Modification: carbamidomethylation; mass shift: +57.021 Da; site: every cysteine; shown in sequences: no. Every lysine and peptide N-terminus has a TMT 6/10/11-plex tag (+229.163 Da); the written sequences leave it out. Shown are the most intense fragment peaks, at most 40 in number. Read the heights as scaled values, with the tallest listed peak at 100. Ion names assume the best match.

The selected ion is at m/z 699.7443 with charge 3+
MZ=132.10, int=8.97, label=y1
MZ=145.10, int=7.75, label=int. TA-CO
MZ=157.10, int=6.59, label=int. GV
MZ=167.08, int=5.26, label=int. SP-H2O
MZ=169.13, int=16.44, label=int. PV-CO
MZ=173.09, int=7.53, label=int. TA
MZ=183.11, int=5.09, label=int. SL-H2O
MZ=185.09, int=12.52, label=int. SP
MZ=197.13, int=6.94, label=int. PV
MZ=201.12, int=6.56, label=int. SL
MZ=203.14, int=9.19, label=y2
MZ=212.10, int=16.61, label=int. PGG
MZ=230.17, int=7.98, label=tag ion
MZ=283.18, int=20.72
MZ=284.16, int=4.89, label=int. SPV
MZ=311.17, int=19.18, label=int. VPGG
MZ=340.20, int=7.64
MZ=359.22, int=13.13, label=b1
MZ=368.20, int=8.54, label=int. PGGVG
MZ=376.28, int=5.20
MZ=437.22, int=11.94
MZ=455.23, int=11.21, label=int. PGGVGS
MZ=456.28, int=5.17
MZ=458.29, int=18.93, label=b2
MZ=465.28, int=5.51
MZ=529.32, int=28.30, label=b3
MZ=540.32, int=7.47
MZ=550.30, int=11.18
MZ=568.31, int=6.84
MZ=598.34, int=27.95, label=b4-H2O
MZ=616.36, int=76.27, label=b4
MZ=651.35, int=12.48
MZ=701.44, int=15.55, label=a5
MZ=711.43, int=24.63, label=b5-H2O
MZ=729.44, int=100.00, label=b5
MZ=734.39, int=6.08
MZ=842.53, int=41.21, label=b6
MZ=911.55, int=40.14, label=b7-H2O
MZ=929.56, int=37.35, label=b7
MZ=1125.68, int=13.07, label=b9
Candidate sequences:
#1 EVASLISPVPGGVGSLTTAL: firm, 99%
Chemical formula: C91[13C]4H162N21[15N]O30
Precursor mass error: +8.5 ppm
Bonds covered: 10 of 19
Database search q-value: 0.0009
Source protein: Bifunctional protein FolD 2 (folD2, Q24UZ7)
Observed mass: 2096.211 Da
Residues the ladder does not order: P8-V9, P10-T18

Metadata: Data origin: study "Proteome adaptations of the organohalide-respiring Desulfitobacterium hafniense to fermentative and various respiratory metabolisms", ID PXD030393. Taxonomy: Desulfitobacterium hafniense DCB-2. Recorded for this sample: strain: DCB-2; material: cells; extract: OFF-Gel peptide fraction; fraction: 01. Peptides were generated by digestion with trypsin. Fragmentation was carried out by HCD, with Orbitrap Fusion Lumos as the instrument.